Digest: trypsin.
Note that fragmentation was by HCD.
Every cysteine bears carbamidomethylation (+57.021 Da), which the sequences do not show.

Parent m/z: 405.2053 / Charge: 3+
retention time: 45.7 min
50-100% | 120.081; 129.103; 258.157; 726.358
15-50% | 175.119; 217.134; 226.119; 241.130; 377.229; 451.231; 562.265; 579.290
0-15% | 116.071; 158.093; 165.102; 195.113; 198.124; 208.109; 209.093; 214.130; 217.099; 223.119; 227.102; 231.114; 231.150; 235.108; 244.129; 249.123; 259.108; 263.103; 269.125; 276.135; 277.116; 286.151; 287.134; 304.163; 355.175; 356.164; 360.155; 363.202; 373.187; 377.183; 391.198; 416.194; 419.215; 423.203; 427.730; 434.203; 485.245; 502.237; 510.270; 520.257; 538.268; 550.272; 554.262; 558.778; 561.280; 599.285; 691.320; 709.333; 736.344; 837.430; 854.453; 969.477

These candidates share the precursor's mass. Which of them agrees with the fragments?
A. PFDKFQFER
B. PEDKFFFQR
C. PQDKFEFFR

Answer A: PFDKFQFER.

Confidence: confident, 99%
Fragment annotation: 120.081 [imm. F], 158.093 [y(1)-NH3], 175.119 [y(1)], 217.134 [a(2)], 226.119 [y(3)^2], 235.108 [FD-CO internal], 244.129 [DK internal], 263.103 [FD internal], 276.135 [FQ internal], 286.151 [y(2)-H2O], 287.134 [y(2)-NH3], 304.163 [y(2)], 360.155 [b(3)], 373.187 [b(6)-H2O^2], 391.198 [FDK internal], 419.215 [y(6)-NH3^2], 423.203 [FQF internal], 427.730 [y(6)^2], 434.203 [y(3)-NH3], 451.231 [y(3)], 485.245 [y(7)^2], 538.268 [FDKF internal], 558.778 [y(8)^2], 561.280 [y(4)-H2O], 562.265 [y(4)-NH3], 579.290 [y(4)], 709.333 [y(5)-NH3], 726.358 [y(5)], 837.430 [y(6)-NH3], 854.453 [y(6)], 969.477 [y(7)]